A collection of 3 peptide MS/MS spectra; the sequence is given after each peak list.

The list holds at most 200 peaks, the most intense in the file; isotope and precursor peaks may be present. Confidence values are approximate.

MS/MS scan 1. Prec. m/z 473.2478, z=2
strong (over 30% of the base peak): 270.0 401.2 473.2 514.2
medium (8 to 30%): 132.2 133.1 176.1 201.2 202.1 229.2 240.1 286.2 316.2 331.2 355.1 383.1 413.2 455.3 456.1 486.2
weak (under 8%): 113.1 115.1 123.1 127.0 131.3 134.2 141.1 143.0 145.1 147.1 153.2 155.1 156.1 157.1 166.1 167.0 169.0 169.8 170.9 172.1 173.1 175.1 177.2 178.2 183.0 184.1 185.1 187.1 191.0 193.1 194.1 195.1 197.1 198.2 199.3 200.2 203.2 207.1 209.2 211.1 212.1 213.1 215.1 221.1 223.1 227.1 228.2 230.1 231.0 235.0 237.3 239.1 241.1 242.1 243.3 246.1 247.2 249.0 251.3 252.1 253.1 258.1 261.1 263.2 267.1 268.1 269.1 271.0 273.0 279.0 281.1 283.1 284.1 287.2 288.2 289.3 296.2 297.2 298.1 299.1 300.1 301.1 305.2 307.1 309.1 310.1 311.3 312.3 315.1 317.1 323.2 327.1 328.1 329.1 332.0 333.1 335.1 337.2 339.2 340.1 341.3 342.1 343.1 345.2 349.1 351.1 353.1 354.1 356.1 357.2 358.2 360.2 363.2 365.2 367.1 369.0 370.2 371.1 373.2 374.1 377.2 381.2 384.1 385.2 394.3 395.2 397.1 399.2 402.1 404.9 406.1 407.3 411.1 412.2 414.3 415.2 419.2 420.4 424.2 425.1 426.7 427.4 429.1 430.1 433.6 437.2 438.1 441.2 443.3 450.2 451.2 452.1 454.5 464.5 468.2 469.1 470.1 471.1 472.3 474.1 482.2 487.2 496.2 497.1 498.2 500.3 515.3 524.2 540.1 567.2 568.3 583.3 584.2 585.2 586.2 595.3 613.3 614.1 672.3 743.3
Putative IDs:
  N[+0.9840]GLDLVSNL (high, 99%)
Theoretical neutral mass: 944.4815 Da
Explained intensity: 17%
Measured neutral mass: 944.481 Da
Peak annotations: {"132.2": "y1", "155.1": "b2-H2O", "173.1": "b2", "246.1": "y2", "258.1": "a3", "269.1": "b3-NH3", "286.2": "b3", "333.1": "y3", "383.1": "b4-H2O", "384.1": "b4-H2O iso1", "401.2": "b4", "402.1": "b4 iso1", "514.2": "b5", "515.3": "b5 iso1", "613.3": "b6", "614.1": "b6 iso1"}

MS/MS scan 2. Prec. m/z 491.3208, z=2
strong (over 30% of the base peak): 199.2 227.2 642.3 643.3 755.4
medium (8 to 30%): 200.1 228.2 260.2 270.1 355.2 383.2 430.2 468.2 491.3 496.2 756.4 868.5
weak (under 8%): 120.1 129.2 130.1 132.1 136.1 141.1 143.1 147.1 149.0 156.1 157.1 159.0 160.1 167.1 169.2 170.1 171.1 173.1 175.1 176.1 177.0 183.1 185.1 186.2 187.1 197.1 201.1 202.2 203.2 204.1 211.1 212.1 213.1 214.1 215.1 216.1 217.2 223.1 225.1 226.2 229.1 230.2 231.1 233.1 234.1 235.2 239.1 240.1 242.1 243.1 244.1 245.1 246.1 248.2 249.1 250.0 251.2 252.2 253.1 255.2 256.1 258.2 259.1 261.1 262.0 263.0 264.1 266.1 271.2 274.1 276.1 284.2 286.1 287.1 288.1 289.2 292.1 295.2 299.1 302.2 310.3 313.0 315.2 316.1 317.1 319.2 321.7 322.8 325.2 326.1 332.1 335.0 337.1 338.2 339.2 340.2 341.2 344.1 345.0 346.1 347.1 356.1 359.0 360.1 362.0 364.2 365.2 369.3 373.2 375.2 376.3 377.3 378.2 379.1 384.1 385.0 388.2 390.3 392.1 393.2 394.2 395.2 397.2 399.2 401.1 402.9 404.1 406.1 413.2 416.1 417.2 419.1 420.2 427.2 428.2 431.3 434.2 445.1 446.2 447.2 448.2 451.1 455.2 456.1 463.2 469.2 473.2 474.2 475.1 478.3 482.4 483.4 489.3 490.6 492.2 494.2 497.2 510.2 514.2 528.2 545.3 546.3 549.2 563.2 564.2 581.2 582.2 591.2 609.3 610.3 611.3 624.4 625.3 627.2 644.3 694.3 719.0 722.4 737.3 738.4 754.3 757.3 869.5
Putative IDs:
  ILIPN[+0.9840]GLIK (high, 99%)
Theoretical neutral mass: 980.6270 Da
Explained intensity: 57%
Measured neutral mass: 980.627 Da
Peak annotations: {"147.1": "y1", "199.2": "a2", "227.2": "b2", "260.2": "y2", "321.7": "y6++", "355.2": "y3-H2O", "356.1": "y3-H2O iso1", "373.2": "y3", "378.2": "y7++", "430.2": "y4", "431.3": "y4 iso1", "545.3": "y5", "546.3": "y5 iso1", "609.3": "b6", "610.3": "b6 iso1", "624.4": "y6-H2O", "625.3": "y6-H2O iso1", "642.3": "y6", "643.3": "y6 iso1", "755.4": "y7", "756.4": "y7 iso1", "868.5": "y8", "869.5": "y8 iso1"}

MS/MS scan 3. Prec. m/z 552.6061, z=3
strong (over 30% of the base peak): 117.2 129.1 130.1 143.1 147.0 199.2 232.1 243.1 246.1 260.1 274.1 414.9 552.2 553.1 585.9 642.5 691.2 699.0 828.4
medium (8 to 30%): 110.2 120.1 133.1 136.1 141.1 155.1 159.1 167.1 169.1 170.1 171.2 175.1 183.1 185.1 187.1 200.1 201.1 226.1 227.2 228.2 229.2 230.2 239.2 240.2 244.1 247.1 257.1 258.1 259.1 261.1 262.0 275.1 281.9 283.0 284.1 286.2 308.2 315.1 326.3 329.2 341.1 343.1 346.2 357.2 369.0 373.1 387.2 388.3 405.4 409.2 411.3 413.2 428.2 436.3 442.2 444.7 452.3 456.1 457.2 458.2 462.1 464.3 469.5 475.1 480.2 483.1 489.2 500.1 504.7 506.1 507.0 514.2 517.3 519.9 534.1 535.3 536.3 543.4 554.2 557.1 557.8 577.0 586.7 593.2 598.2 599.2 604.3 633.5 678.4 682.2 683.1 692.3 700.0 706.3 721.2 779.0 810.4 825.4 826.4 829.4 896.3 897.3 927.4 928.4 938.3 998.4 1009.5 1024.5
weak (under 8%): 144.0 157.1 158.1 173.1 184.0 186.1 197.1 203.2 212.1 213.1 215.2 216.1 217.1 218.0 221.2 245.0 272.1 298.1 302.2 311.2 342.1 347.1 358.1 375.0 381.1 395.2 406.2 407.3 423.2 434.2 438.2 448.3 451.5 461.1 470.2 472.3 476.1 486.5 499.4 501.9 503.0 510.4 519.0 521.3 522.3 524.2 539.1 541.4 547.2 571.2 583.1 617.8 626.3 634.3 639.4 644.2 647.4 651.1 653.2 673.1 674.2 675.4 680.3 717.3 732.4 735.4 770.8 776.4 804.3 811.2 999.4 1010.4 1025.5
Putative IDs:
  VC[+57.0215]ILGDAVHSEEAQK (high, 99%)
Theoretical neutral mass: 1654.7985 Da
Explained intensity: 27%
Measured neutral mass: 1654.796 Da
Peak annotations: {"129.1": "y1-H2O", "147.0": "y1", "232.1": "a2", "257.1": "y2-H2O", "258.1": "y2-NH3", "260.1": "b2", "275.1": "y2", "329.2": "y3-NH3", "346.2": "y3", "373.1": "b3", "414.9": "y7++ or b8++", "464.3": "y8++", "585.9": "y11++", "604.3": "y5", "642.5": "y12++", "691.2": "y6 or b13++", "699.0": "y13++", "779.0": "y14++", "828.4": "y7 or b8", "927.4": "y8", "928.4": "y8 iso1", "998.4": "y9", "999.4": "y9 iso1"}

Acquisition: Sample origin: Plasmodium berghei anka. Expect fragment mass errors of up to 0.5 m/z.